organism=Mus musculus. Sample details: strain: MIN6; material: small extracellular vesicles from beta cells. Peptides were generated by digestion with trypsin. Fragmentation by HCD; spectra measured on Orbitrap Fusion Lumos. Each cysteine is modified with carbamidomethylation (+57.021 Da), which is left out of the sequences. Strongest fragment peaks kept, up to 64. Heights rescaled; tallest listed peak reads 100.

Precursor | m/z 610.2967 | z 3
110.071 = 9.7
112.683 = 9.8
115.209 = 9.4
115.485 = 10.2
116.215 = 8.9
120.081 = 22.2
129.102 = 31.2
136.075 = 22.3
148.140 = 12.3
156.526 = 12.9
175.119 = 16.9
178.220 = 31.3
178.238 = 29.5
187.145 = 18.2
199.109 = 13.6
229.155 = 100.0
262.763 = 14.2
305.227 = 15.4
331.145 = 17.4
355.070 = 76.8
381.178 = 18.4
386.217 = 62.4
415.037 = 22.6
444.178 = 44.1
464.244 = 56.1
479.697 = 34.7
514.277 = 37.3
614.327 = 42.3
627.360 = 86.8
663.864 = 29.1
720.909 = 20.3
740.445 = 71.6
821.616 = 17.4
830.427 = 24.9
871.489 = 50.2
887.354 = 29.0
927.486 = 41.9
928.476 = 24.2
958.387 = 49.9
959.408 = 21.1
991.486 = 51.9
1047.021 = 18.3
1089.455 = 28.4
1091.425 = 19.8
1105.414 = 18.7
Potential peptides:
  APGGACMQNAMLLQPNR | 0.90
Bond coverage: 7 of 16
Source protein: ADP-ribosylhydrolase ARH1 (Adprh, P54923)
Protein positions: 103-119
Species: Mus musculus
Precursor neutral mass: 1827.868 Da
Peaks accounted for: y(5) 627.360; y(6) 740.445; y(3) 386.217; y(7) 871.489; b(10) 958.387; y(4) 514.277; b(9) 887.354; y(1) 175.119